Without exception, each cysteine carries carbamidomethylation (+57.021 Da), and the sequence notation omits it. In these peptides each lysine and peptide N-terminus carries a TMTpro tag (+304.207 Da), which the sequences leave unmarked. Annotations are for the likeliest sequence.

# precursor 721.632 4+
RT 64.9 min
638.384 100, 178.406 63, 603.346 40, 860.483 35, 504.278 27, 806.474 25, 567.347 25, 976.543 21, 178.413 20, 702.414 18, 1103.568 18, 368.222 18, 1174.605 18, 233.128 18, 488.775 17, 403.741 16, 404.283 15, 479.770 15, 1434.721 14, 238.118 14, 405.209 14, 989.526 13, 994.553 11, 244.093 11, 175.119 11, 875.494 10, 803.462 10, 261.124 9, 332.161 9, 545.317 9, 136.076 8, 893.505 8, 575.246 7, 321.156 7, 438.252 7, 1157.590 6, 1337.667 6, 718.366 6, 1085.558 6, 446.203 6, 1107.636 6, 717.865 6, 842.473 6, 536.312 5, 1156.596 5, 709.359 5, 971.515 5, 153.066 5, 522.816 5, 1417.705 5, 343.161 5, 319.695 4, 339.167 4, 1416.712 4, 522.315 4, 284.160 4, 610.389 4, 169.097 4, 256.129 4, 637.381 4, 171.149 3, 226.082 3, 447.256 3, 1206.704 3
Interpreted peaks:
- b3, 638.384
- y5, 603.346
- y8, 860.483
- y4, 504.278
- b5, 806.474
- b2, 567.347
- b7-H2O, 976.543
- y6, 702.414
- y10, 1103.568
- y11, 1174.605
- PY-CO internal, 233.128
- b1, 404.283
- y13, 1434.721
- PAS-H2O internal, 238.118
- y3, 405.209
- y9, 989.526
- b7, 994.553
- DQ internal, 244.093
- y1, 175.119
- b6-H2O, 875.494
- y7, 803.462
- PY internal, 261.124
- YAP internal, 332.161
- imm(Y), 136.076
- b6, 893.505
- PYANE internal, 575.246
- y11-NH3, 1157.590
- y12, 1337.667
- y13^2 iso1, 718.366
- y10-H2O, 1085.558
- PYAN internal, 446.203
- b8, 1107.636
- y13^2, 717.865
- y8-H2O, 842.473
- y11-H2O, 1156.596
- y9-H2O, 971.515
- y13-NH3, 1417.705
- VDQ internal, 343.161
- y13-H2O, 1416.712
- a3, 610.389
- AP internal, 169.097
- PAS internal, 256.129
- b9, 1206.704
Best hit: VYAPASTLVDQPYANEGTVVVTER (confident)
Theoretical neutral mass: 2882.4986 Da
Bonds covered: 20 of 23
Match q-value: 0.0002
From protein: Desmoglein-2 (DSG2, Q14126)
Location: 967-990
Taxon: Homo sapiens
Measured neutral mass: 2882.499 Da
Order taken from the database: P4-A5, D10-Q11, T22-E23

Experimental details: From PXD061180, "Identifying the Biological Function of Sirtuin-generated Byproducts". Origin (species): Homo sapiens. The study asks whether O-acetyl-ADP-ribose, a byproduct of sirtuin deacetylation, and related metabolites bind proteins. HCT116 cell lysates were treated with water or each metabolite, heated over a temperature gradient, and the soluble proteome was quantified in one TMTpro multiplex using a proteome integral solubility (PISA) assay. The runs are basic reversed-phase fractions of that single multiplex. Sample details: strain: HCT116; material: cell lysate; extract: soluble fraction after 48-58 °C heat gradient; multiplexed treatments: water control, O-acetyl-ADP-ribose, ADP-ribose, nicotinamide, NAD, AMP (1 mM each). The enzyme used for digestion was trypsin. Tandem mass spectra were obtained on Orbitrap Fusion Lumos by means of HCD fragmentation.